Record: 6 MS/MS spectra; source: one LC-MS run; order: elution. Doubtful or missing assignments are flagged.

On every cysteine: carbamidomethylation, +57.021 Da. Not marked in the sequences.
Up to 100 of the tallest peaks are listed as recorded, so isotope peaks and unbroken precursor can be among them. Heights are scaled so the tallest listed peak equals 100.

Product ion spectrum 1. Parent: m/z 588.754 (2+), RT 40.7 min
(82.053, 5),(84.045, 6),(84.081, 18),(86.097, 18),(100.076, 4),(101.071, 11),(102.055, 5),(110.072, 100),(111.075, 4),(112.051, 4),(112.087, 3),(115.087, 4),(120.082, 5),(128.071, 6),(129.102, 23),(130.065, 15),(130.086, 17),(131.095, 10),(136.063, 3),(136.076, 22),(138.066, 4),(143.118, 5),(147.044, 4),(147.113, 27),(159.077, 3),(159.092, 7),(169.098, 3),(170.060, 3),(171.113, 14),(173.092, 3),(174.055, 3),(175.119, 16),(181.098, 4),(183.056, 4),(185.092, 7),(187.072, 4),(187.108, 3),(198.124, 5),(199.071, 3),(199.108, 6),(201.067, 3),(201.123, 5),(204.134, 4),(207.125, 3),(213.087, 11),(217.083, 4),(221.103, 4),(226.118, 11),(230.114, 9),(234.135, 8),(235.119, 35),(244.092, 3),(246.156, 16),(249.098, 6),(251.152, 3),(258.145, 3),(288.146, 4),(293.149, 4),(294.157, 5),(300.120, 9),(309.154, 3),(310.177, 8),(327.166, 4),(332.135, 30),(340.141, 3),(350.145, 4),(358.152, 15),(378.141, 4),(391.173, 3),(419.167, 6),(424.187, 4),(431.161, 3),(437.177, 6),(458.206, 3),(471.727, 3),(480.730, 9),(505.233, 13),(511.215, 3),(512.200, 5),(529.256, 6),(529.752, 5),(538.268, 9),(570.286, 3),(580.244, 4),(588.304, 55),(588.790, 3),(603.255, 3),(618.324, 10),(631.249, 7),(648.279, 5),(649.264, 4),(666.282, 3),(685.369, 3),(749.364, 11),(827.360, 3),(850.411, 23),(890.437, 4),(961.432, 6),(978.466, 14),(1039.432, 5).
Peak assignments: y1 (147.113), y2 (310.177), y6 (827.360), y8 (1039.432), b2 (235.119), b3 (350.145), b4 (437.177), b6 (649.264), y1-18 (129.102), y1-17 (130.086), y2-17 (293.149), y3-17 (511.215), b3-18 (332.135), b4-18 (419.167), b6-18 (631.249), a2 (207.125), precursor-17(2+) (580.244), internal PDS (300.120), internal PDSPD (512.200), imm. K-17 (84.081), imm. H (110.072), imm. Y (136.076), imm. W (159.092), imm. H iso1 (111.075)
Candidates, best first: {"HPDSPDW(diox)YK": "90%"}
Mods: dioxidation on W7; Neutral mass: 1175.493 Da

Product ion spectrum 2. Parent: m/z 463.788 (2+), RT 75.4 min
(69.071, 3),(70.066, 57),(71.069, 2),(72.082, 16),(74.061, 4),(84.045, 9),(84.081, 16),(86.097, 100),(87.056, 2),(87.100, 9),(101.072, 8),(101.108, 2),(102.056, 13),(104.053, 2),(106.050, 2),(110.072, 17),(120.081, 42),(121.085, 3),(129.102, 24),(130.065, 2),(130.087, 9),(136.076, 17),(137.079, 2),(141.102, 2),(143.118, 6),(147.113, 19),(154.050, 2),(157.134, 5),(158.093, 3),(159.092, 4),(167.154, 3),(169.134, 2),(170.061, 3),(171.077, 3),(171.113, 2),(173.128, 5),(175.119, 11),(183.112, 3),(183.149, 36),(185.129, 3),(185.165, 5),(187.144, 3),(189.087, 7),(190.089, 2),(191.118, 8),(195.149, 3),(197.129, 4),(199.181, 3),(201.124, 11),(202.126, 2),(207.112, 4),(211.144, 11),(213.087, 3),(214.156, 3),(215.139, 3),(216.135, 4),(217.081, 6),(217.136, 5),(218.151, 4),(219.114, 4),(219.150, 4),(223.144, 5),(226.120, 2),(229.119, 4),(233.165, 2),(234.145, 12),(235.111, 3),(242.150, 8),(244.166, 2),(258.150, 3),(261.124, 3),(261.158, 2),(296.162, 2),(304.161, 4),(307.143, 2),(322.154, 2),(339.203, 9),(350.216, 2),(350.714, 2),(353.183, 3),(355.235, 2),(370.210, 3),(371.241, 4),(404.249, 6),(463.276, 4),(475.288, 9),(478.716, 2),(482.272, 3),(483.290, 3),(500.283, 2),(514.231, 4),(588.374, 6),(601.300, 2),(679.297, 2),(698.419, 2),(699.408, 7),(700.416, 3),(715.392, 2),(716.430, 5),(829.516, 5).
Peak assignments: y1 (147.113), y2 (234.145), y4 (404.249), y5 (475.288), y6 (588.374), y7 (716.430), y8 (829.516), b2 (211.144), b3 (339.203), y1-18 (129.102), y1-17 (130.087), y2-18 (216.135), y7-18 (698.419), y7-17 (699.408), a2 (183.149), internal GI-28 (143.118), internal IA-28 (157.134), internal GI (171.113), internal IS-28 (173.128), internal IS-18 (183.112), internal IA (185.129), internal IS (201.124), internal LQ-28 (214.156), internal LQ (242.150), internal LQI (355.235), internal QIAG (370.210), imm. P (70.066), imm. Q-17 (84.045), imm. K-17 (84.081), imm. L/I (86.097), imm. Q (101.072), imm. K (101.108), imm. P iso1 (71.069), imm. L/I iso1 (87.100), internal IS iso1 (202.126), y7-17 iso1 (700.416)
Candidates, best first: {"PLQIAGISK": "99%"}
Mods: none; Neutral mass: 925.561 Da

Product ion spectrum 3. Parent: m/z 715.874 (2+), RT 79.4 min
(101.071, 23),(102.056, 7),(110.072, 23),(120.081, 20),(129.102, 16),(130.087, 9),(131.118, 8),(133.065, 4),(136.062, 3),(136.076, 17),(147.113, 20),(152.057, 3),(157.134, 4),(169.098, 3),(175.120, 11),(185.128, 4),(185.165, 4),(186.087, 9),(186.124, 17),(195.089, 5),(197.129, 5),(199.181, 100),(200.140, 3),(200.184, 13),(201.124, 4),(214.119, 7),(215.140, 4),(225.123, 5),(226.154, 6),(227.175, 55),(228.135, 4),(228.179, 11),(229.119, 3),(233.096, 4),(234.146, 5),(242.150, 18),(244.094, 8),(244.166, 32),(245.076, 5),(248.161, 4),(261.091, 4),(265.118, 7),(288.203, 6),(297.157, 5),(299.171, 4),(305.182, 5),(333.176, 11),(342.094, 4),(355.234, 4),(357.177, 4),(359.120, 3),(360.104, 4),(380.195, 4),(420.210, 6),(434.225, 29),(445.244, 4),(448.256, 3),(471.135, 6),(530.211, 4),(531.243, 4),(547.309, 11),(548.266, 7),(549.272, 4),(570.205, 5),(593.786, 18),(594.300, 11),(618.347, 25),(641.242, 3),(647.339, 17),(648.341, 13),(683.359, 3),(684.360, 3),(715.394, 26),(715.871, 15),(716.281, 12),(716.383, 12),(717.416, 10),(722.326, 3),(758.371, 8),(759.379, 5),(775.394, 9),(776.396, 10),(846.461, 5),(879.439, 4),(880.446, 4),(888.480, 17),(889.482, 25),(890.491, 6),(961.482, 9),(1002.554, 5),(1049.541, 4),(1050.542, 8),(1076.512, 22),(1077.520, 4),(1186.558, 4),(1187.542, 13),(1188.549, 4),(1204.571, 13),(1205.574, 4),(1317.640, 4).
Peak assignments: y1 (147.113), y3 (333.176), y4 (434.225), y5 (547.309), y6 (618.347), y8 (846.461), y9 (961.482), y10 (1076.512), y11 (1204.571), b2 (227.175), b3 (355.234), y1-18 (129.102), y1-17 (130.087), y11-18 (1186.558), y11-17 (1187.542), y11-18(2+) (593.786), a2 (199.181), precursor(2+) (715.871), internal DDE-18 (342.094), internal LQD (357.177), internal QDD (359.120), internal DDE (360.104), imm. Q (101.071), imm. E (102.056), a2 iso1 (200.184), b2 iso1 (228.179), y10 iso1 (1077.520), y11-17 iso1 (1188.549), y11 iso1 (1205.574)
Candidates, best first: {"ILQDDEVAITGEK": "99%"}
Mods: none; Neutral mass: 1429.733 Da

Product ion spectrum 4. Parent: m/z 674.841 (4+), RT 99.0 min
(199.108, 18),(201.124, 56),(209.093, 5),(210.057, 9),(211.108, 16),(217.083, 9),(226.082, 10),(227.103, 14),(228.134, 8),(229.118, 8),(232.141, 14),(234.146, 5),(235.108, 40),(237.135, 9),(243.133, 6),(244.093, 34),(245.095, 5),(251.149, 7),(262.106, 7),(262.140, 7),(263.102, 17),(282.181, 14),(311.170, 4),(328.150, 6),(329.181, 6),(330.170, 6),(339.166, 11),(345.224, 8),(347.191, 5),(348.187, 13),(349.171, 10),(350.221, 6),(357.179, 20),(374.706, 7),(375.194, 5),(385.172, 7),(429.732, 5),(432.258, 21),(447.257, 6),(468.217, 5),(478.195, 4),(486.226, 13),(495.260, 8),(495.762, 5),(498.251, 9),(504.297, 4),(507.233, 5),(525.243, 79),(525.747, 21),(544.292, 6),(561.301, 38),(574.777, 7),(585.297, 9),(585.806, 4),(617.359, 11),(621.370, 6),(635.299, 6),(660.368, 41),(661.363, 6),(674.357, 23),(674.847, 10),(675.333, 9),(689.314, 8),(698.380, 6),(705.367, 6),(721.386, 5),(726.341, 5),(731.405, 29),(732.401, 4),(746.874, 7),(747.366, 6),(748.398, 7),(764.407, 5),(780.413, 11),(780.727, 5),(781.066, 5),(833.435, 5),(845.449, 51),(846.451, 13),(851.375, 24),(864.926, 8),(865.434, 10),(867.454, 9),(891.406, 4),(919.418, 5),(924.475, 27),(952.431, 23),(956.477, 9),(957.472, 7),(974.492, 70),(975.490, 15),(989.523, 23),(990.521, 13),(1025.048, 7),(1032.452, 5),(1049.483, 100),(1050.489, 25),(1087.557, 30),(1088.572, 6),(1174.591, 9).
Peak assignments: y2 (262.140), y3 (349.171), y4 (486.226), y5 (585.297), y6 (698.380), y9 (989.523), y9(2+) (495.260), y13(2+) (747.366), y15(2+) (865.434), y19(3+) (705.367), y21(3+) (780.727), b2 (229.118), b3 (357.179), b21(2+) (1174.591), y4-18 (468.217), y4-17(2+) (235.108), y12-17(2+) (689.314), b2-18 (211.108), b3-18 (339.166), b10-17 (1087.557), a2 (201.124), a3 (329.181), internal PET (328.150), internal IHV (350.221), internal PETG (385.172), y9(2+) iso1 (495.762), y21(3+) iso1 (781.066), y9 iso1 (990.521)
Candidates, best first: {"EVQPETGIIHVVEQ(deam)M(ox)PGHIVHSDK": "40%", "EVQPETGIIHVVEQM(ox)PGHIVHSDK isolated at M+1": "20%", "none of these": "40%"}
A deamidated peptide is hard to tell from a heavier isotope of the unmodified one.
Neutral mass: 2695.335 Da

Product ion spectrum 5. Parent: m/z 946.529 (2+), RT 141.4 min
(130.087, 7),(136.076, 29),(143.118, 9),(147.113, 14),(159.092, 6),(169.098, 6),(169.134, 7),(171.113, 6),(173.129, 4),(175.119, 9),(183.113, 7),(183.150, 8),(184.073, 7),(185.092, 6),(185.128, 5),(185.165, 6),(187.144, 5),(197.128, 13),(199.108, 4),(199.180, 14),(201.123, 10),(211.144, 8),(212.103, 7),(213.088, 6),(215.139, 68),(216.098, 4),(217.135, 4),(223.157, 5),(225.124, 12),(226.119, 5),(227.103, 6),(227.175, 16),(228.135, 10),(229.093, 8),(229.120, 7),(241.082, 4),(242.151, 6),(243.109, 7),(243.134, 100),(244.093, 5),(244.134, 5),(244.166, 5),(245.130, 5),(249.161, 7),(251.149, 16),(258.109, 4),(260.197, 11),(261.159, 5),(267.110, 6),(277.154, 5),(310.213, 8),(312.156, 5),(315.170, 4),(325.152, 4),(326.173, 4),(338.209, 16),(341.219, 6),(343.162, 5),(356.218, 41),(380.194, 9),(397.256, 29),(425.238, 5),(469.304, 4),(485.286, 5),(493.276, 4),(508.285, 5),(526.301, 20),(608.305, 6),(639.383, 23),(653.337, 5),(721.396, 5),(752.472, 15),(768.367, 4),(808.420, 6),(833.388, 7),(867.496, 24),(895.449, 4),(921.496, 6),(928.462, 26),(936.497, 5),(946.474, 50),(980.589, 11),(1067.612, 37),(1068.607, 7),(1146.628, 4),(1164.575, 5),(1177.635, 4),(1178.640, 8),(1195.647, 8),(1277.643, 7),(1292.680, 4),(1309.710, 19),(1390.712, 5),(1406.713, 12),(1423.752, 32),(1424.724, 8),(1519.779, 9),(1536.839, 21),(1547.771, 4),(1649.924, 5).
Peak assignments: y1 (147.113), y2 (260.197), y3 (397.256), y4 (526.301), y5 (639.383), y6 (752.472), y7 (867.496), y9 (1067.612), y11 (1309.710), y12 (1423.752), y13 (1536.839), y14 (1649.924), b2 (243.134), b3 (356.218), b4 (469.304), y1-17 (130.087), y4-18 (508.285), y10-17 (1178.640), y11-17 (1292.680), b2-18 (225.124), b3-18 (338.209), b7-17 (808.420), b8-17 (895.449), a2 (215.139), internal SI-28 (173.129), internal SI-18 (183.113), internal II-28 (199.180), internal SI (201.123), internal QS (216.098), internal HL-28 (223.157), internal II (227.175), internal LN (228.135), internal NN (229.093), internal ID (229.120), internal NQ (243.109), internal HL (251.149), internal EH (267.110), internal ILN (341.219), internal LEH (380.194), internal ILEH (493.276), y9 iso1 (1068.607)
Candidates, best first: {"EIILNNQSIDILEHLK": "99%"}
Mods: none; Neutral mass: 1891.043 Da

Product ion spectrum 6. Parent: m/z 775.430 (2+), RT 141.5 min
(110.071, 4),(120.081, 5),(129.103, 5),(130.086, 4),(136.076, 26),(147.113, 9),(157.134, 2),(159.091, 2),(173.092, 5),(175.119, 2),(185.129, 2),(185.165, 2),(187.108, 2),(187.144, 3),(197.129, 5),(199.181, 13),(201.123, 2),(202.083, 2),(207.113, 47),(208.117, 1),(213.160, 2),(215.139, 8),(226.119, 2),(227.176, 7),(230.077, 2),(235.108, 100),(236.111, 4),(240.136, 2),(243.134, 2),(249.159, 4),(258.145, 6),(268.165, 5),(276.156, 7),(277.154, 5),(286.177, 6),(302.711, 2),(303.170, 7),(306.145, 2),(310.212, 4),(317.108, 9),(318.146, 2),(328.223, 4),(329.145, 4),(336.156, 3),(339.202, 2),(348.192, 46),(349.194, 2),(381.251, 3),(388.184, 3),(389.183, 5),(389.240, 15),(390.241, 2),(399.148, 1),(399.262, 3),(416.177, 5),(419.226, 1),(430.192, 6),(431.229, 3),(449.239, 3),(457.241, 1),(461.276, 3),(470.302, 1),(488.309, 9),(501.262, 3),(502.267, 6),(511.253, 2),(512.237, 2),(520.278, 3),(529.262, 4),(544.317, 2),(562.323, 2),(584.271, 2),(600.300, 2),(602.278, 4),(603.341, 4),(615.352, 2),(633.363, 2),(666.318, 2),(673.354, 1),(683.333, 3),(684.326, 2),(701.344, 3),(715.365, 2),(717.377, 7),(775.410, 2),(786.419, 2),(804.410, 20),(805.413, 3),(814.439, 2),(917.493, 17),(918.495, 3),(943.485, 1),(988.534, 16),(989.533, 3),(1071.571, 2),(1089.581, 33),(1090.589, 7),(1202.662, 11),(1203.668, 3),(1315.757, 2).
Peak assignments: y1 (147.113), y2 (276.156), y3 (389.240), y4 (488.309), y5 (603.341), y6 (717.377), y7 (804.410), y8 (917.493), y9 (988.534), y10 (1089.581), y11 (1202.662), y12 (1315.757), b2 (235.108), b3 (348.192), b4 (461.276), b5 (562.323), b6 (633.363), y1-18 (129.103), y1-17 (130.086), y2-18 (258.145), y4-18 (470.302), y10-18 (1071.571), b5-18 (544.317), b6-18 (615.352), a2 (207.113), internal AL-28 (157.134), internal TA (173.092), internal AL (185.129), internal VL-28 (185.165), internal IT-28 (187.144), internal IT-18 (197.129), internal LI-28 (199.181), internal LS (201.123), internal SN (202.083), internal VL (213.160), internal IT (215.139), internal LI (227.176), internal ND (230.077), internal LE (243.134), internal YL-28 (249.159), internal ITA-18 (268.165), internal YL (277.154), internal ITA (286.177), internal LIT-18 (310.212), internal SND (317.108), internal LIT (328.223), internal NDV (329.145), internal YLI (390.241), internal LITA (399.262), internal SNDV (416.177), internal LSND (430.192), imm. Y (136.076), a2 iso1 (208.117), b2 iso1 (236.111), b3 iso1 (349.194), y7 iso1 (805.413), y8 iso1 (918.495), y9 iso1 (989.533), y10 iso1 (1090.589), y11 iso1 (1203.668)
Candidates, best first: {"AYLITALSNDVLEK": "99%"}
Mods: none; Neutral mass: 1548.845 Da

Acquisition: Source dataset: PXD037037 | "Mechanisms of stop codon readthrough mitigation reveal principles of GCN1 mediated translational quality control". Organisms in this study: Caenorhabditis elegans and Homo sapiens. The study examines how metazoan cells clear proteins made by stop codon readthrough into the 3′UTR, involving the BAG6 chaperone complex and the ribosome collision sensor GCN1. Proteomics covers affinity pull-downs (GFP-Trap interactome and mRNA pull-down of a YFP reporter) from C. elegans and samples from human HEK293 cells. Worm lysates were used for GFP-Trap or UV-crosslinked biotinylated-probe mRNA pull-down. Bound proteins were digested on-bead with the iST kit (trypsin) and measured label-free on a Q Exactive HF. Protease: trypsin. Tandem mass spectra were obtained on Q Exactive HF by means of HCD fragmentation.